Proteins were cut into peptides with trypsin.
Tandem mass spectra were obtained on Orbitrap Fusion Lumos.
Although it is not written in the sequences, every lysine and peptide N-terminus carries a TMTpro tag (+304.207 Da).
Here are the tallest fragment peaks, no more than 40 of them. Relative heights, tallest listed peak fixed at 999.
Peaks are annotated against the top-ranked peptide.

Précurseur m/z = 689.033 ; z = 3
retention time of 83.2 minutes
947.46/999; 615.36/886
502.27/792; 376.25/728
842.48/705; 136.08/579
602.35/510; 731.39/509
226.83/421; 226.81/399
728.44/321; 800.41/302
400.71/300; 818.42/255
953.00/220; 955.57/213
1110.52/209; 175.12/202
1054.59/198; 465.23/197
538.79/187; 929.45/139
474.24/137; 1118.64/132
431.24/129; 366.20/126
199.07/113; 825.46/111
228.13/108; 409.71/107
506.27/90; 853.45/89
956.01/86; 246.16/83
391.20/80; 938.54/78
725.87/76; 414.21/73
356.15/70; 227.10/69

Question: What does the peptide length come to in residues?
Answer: It contains 16 residues.

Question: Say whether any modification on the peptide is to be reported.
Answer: No modification to report.

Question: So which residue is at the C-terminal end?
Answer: That is arginine (R).

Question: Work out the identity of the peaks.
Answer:
mz,ion
136.08,immonium Y
175.12,y(1)
227.10,int. PE
228.13,int. LN
246.16,y(2)
356.15,int. PEE
376.25,b(1)
391.20,int. YLN
414.21,y(4)-NH3
431.24,y(4)
502.27,y(5)
602.35,b(3)
615.36,y(6)
728.44,y(7)
731.39,b(4)
800.41,b(5)-H2O
818.42,b(5)
825.46,y(8)-NH3
842.48,y(8)
929.45,b(6)-H2O
938.54,y(9)-NH3
947.46,b(6)
955.57,y(9)
1110.52,b(7)
1118.64,y(10)

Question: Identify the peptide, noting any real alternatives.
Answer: APEESEYLNLIANAAR (prob. 0.99)